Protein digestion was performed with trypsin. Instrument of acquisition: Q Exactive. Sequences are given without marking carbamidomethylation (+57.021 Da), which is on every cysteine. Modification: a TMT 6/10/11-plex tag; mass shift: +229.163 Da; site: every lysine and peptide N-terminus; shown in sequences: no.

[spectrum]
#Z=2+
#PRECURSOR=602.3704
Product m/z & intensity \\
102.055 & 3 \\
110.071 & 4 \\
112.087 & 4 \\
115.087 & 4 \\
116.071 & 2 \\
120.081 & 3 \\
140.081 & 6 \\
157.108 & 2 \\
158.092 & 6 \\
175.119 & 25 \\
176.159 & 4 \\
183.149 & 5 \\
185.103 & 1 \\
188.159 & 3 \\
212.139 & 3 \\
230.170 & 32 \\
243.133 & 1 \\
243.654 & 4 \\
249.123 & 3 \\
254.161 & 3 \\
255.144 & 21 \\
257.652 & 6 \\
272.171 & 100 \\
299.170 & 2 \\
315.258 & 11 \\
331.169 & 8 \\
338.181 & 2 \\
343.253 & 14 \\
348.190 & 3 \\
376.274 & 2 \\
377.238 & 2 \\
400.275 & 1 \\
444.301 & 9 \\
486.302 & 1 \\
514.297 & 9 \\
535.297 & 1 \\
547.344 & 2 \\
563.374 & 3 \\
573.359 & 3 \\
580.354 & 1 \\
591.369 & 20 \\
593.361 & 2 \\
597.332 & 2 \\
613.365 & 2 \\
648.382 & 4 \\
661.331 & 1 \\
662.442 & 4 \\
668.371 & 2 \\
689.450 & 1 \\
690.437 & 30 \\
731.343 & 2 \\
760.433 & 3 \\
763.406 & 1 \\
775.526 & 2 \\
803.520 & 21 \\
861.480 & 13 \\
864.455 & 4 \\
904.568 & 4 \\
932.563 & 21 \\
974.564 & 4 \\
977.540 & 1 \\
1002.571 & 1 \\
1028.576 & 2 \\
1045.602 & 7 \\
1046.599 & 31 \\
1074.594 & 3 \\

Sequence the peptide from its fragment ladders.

The precursor appears at m/z 602.3704 with charge 2+; its neutral mass is 1202.726 Da.

In the y series, reading runs from the C-terminus and begins at water plus a proton (19.018):
y1 175.119: +156.101 = R
y2 272.171: +97.052 = P
y4 514.297: +242.126 = perhaps E + L/I (order unknown)
y5 613.365: +99.068 = V
y6 760.433: +147.068 = F
y7 861.480: +101.047 = T
Step from the final y ion to the whole peptide (MH+): 342.25 = L/I with the terminal +229.16

For the b series, read from the N-terminus and start from a proton (1.007):
b1 343.253: +342.246 = L/I with the terminal +229.16
b2 444.301: +101.048 = T
b3 591.369: +147.068 = F
b4 690.437: +99.068 = V
b5 803.520: +113.083 = L/I
b6 932.563: +129.043 = E
Delta mass, final b ion to full peptide (MH+ minus water): 253.16 = perhaps P + R (order unknown)

The matching peptide is ITFVLEPR; 1202.723 Da is its calculated mass. Note that the steps do not separate L from I.

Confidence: 0.99
Interpreted peaks:
- y1, 175.119
- y2, 272.171
- y4, 514.297
- y4^2+, 257.652
- y5, 613.365
- y6, 760.433
- y7, 861.480
- b1, 343.253
- b2, 444.301
- b3, 591.369
- b4, 690.437
- b5, 803.520
- b6, 932.563
- y1-H2O, 157.108
- y1-NH3, 158.092
- y2-H2O, 254.161
- y2-NH3, 255.144
- b3-H2O, 573.359
- a1, 315.258
- a3, 563.374
- a4, 662.442
- a5, 775.526
- a6, 904.568
- p-H2O^2+, 593.361
- internal LE, 243.133
- internal TF, 249.123
- internal TFV, 348.190
- Imm-E, 102.055
- Imm-R-NH3, 112.087
- Imm-F, 120.081
- intact tag, 230.170